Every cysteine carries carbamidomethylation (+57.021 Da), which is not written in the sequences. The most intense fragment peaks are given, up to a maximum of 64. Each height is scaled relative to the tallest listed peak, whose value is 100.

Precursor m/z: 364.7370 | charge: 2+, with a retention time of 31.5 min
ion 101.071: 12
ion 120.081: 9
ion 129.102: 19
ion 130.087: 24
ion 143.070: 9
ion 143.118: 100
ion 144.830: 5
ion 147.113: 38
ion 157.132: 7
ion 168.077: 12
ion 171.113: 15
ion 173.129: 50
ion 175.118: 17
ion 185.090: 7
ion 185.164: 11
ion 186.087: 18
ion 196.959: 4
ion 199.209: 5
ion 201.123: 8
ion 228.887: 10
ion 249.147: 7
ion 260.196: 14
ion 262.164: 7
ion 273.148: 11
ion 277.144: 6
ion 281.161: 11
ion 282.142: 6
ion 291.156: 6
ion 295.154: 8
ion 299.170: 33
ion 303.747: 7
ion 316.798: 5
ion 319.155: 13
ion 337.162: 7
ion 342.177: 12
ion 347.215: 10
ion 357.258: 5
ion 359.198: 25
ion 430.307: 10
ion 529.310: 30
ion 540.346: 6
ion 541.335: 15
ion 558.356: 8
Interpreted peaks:
m/z 147.11: y1 +K
m/z 260.20: y2 +I
m/z 430.31: y4 +GL
m/z 558.36: y5 +Q
m/z 171.11: b2 +AV
m/z 299.17: b3 +Q
m/z 129.10: y1-H2O
m/z 130.09: y1-NH3
m/z 541.34: y5-NH3
m/z 281.16: b3-H2O
m/z 282.14: b3-NH3
m/z 143.12: a2
m/z 186.09: QG internal
m/z 101.07: Q immonium
Top candidate: AVQGLIK 40% / AVQGLLK 40%
The I/L forms fit the peaks equally well.
Measured neutral mass: 727.459 Da

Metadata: The sample comes from Drosophila melanogaster. Sample conditions: extract: affinity pull-down. Enzymatic digestion was performed using trypsin. Instrument: Q Exactive; fragmentation: HCD.